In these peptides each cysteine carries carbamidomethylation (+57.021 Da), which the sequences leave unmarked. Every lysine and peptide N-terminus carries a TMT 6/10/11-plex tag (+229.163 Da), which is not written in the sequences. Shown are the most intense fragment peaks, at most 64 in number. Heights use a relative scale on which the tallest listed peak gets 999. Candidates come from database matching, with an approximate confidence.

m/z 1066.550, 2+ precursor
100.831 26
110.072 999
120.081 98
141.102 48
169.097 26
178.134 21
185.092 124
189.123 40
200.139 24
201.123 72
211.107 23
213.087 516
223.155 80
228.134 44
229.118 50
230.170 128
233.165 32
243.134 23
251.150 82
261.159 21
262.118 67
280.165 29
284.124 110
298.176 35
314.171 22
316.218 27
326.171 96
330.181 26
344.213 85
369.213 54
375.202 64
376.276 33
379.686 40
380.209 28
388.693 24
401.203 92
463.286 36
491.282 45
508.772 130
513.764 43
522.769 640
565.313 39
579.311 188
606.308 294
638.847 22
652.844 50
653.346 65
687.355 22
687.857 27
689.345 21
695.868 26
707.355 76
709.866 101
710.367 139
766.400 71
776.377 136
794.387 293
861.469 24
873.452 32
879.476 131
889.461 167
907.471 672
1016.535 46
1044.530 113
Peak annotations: 189.123 (y2 +IG), 401.203 (y4 +PD), 344.213 (b1 +N), 491.282 (b2 +F), 606.308 (b3 +D), 707.355 (b4 +T), 794.387 (b5 +S), 907.471 (b6 +L), 1044.530 (b7 +H), 579.311 (b8++ +I), 652.844 (b9++ +F), 709.866 (b10++ +N), 689.345 (b4-H2O), 776.377 (b5-H2O), 889.461 (b6-H2O), 316.218 (a1), 463.286 (a2), 879.476 (a6), 1016.535 (a7), 141.102 (internal AP-CO), 169.097 (internal AP), 185.092 (internal PD-CO), 200.139 (internal NL-CO), 201.123 (internal SL), 213.087 (internal PD), 223.155 (internal LH-CO), 228.134 (internal NL), 229.118 (internal DI), 233.165 (internal IF-CO), 243.134 (internal LE), 251.150 (internal LH), 261.159 (internal IF), 262.118 (internal FN), 284.124 (internal APD), 314.171 (internal LEA), 326.171 (internal PDI), 375.202 (internal IFN), 110.072 (immonium H), 120.081 (immonium F), 230.170 (intact tag), 653.346 (b9++ iso1), 710.367 (b10++ iso1)
Sequence: NFDTSLHIFNLEAPDIG
Match confidence: high, 99%
Formula: C94[13C]4H147N22[15N]O30 | Calculated monoisotopic mass: 2131.0789 Da | Explained intensity: 80% | Backbone bonds with an ion: 12 of 16 | Source protein: Titin (Ttn, A2ASS6) | Protein positions: 7398-7414 | Species: Mus musculus | Measured neutral mass: 2131.085 Da | Specificity: one end was not made by the enzyme

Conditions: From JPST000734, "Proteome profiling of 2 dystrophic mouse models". The sample is from Mus musculus. Experimental condition: strain: C57BL/6 background; material: tibialis anterior muscle; health: mixed: healthy and Duchenne muscular dystrophy models; time: 16 weeks of age; multiplexed genotypes: wild type, mdx, mdx52 (3 mice each); fraction: IEF fraction 16. The proteins had been digested by trypsin. MS/MS on Q Exactive, fragmentation by HCD.